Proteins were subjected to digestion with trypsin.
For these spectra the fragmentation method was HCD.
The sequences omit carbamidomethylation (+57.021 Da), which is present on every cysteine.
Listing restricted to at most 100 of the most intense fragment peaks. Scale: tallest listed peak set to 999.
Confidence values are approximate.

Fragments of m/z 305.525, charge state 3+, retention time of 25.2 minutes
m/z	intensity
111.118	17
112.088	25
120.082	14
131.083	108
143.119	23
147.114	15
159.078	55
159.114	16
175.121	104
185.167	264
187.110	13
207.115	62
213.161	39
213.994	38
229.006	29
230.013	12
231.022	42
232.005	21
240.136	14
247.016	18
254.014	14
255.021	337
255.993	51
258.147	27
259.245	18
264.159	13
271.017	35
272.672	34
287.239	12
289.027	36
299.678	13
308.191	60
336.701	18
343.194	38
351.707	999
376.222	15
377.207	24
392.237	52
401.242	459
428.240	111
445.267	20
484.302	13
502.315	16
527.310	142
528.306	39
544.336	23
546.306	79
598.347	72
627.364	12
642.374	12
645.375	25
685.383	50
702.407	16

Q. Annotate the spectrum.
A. 175.121: y1; 445.267: y3; 544.336: y4; 272.672: y4 2+; 308.191: y5 2+; 702.407: y6; 351.707: y6 2+; 401.242: y7 2+; 213.161: b2; 428.240: y3-NH3; 527.310: y4-NH3; 264.159: y4-NH3 2+; 598.347: y5-NH3; 299.678: y5-NH3 2+; 685.383: y6-NH3; 343.194: y6-NH3 2+; 392.237: y7-H2O 2+; 185.167: a2; 131.083: SA-CO internal; 159.078: SA internal; 159.114: VS-CO internal; 187.110: VS internal; 240.136: VSA-H2O internal; 258.147: VSA internal; 112.088: Imm-R-NH3

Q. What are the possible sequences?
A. LVSAVNRR
Conf.: 0.99

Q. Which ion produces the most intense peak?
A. That's y6 2+ at m/z 351.707, in other words the last 6 residues (SAVNRR), charge 2+.